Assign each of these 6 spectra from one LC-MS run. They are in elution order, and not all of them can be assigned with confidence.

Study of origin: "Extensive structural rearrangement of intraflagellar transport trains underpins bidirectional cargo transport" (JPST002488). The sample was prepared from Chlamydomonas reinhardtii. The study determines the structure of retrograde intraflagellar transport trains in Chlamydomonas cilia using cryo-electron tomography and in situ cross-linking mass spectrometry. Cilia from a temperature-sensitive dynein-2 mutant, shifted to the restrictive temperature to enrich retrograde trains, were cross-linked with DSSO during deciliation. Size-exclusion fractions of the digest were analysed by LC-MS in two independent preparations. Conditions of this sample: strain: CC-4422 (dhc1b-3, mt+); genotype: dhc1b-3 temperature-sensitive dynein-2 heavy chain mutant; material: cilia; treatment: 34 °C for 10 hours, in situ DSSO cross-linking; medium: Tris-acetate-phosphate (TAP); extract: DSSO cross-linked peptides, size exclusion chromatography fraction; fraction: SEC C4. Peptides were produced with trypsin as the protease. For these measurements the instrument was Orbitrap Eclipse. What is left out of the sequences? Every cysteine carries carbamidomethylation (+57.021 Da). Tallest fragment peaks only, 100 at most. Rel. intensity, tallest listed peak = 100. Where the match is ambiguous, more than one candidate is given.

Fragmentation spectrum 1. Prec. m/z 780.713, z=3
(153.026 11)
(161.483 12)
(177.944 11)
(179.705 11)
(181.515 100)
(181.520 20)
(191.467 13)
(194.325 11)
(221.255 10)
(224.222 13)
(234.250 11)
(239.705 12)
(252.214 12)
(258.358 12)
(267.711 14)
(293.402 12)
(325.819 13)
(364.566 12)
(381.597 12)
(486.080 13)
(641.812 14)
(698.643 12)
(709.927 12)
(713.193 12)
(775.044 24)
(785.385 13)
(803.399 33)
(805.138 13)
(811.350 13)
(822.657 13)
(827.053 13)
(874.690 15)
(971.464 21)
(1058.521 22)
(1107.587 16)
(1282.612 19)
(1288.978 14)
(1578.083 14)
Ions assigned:
y11 971.464
y14 +PDV 1282.612
y14 2+ 641.812
b9 803.399
b12 +PAS 1058.521
b9-H2O 785.385
p-NH3 3+ 775.044
Hits: {"RVSGGASSTPASPDVGSGHAATAGSR": "60%"}

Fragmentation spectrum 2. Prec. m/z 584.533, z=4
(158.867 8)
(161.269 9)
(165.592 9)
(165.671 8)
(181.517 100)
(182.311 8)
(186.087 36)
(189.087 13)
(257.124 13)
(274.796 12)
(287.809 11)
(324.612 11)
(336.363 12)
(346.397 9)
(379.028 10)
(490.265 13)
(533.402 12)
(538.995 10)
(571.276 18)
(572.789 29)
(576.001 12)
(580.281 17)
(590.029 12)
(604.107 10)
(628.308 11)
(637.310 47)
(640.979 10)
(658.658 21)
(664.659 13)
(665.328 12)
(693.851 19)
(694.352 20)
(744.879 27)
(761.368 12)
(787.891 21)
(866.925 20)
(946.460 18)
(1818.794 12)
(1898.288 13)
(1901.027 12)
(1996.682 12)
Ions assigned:
y11 2+ 572.789
y12 2+ +E 637.310
y13 2+ +L 693.851
y15 2+ +ST 787.891
y17 2+ +SA 866.925
y20 3+ +TSA 664.659
b3 +GGA 186.087
b4 +A 257.124
y12-H2O 2+ 628.308
p-NH3 4+ 580.281
y13 2+ iso1 694.352
Hits: {"GGAASTSASASTLESAATHGTKSER": "90%"}
Mods: none
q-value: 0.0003
Order not shown by the fragments: G1-A3, T6-A8, S9-A10, S11-T12, S15-R25

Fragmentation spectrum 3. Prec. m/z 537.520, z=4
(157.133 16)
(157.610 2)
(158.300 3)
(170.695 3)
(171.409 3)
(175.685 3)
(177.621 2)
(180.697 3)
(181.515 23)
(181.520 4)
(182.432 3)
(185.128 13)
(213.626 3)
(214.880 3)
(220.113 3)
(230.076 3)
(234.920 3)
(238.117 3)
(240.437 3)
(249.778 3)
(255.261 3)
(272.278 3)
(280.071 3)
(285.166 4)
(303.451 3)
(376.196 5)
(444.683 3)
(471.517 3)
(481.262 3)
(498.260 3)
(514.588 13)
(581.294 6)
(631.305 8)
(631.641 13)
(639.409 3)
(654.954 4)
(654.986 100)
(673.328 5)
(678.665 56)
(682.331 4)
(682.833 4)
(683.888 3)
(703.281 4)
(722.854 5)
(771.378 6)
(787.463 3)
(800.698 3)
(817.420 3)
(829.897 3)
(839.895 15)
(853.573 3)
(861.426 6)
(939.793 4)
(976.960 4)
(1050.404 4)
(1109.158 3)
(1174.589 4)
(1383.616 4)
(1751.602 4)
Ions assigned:
y4 376.196
y9 861.426
y12 2+ +SGR 581.294
y14 2+ +AM 682.331
y17 2+ +PMS 839.895
y19 3+ +GR 631.305
y20 3+ +A 654.986
y21 3+ +A 678.665
b2 +LA 185.128
y14-H2O 2+ 673.328
a2 157.133
int. AGR 285.166
y19 3+ iso1 631.641
y14 2+ iso1 682.833
Hits: {"LAAGRPMSAMSGRPMSAVSGGR": "90%"}
Mods: none
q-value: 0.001
Order not shown by the fragments: G4-R5, P6-S8, A9-M10, S11-R13, P14-V18, S19-R22

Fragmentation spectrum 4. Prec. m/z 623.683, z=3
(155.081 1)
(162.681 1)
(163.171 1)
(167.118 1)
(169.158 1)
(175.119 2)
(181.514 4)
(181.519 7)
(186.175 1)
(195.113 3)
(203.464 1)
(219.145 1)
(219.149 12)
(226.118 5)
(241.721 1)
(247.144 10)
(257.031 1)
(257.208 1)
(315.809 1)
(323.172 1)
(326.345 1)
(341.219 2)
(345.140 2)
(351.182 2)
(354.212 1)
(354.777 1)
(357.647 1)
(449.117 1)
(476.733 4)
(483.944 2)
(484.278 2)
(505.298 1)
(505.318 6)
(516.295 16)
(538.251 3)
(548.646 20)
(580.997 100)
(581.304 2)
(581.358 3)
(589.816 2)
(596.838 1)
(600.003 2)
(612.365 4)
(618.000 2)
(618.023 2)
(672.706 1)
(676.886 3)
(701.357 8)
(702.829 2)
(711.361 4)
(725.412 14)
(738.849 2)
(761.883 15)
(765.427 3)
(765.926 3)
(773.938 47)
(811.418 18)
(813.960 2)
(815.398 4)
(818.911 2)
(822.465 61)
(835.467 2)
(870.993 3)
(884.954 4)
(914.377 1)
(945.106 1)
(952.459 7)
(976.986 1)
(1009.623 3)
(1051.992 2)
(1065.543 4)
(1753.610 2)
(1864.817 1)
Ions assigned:
y1 +R 175.119
y9 1009.623
y9 2+ 505.318
y11 2+ +VD 612.365
y12 2+ +E 676.886
y13 2+ +P 725.412
y14 2+ +P 773.938
y15 2+ +P 822.465
y15 3+ 548.646
y16 2+ +P 870.993
y16 3+ 580.997
y17 3+ +G 600.003
b3 +AGP 226.118
b4 +P 323.172
y14-NH3 2+ 765.427
int. VLQ 341.219
int. PPEVD 538.251
y14-NH3 2+ iso1 765.926
Hits: {"AGPPPPEVDAVLQRPAVR": "90%"}
Mods: none
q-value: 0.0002
Order not shown by the fragments: V8-D9, A10-V17

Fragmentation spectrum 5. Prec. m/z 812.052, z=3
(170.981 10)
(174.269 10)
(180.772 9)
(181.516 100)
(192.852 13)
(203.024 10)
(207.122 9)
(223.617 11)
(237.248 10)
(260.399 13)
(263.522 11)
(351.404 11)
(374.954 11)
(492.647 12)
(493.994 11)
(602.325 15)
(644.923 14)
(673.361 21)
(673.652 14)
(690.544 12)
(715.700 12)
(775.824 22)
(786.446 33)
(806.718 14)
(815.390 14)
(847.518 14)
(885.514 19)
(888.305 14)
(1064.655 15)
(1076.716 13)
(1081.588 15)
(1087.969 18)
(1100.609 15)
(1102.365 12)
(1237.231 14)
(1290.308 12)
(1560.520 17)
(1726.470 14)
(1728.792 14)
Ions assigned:
y5 602.325
y6 +A 673.361
y7 +L 786.446
y8 +V 885.514
y10 +NT 1100.609
Hits: {"RYPQDYYNSM(ox)NTVLAQELGR": "90%"}
Mods: oxidation on M10
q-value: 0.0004
Order not shown by the fragments: R1-M10, N11-T12, Q16-R20

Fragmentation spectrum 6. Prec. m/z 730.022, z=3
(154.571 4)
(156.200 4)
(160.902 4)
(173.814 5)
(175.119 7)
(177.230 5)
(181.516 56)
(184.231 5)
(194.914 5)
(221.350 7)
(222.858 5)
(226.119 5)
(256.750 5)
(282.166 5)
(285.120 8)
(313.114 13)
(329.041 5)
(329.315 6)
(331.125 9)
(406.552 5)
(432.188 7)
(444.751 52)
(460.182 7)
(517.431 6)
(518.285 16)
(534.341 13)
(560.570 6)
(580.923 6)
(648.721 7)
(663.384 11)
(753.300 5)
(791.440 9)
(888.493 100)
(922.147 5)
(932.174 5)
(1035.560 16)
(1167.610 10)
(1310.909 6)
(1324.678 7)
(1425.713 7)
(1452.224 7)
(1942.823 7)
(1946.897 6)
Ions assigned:
y1 +R 175.119
y4 +FVL 534.341
y5 +E 663.384
y6 +Q 791.440
y7 +P 888.493
y7 2+ 444.751
y8 +F 1035.560
y8 2+ 518.285
y11 +TGM 1324.678
y12 +T 1425.713
b3 +DNT 331.125
b3-H2O 313.114
b4-H2O 460.182
int. PQ 226.119
Hits: {"DNTFWVTTGMFPQEFVLR": "99%"}
Mods: none
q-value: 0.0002
Order not shown by the fragments: D1-T3, F4-V6, T8-M10, F15-L17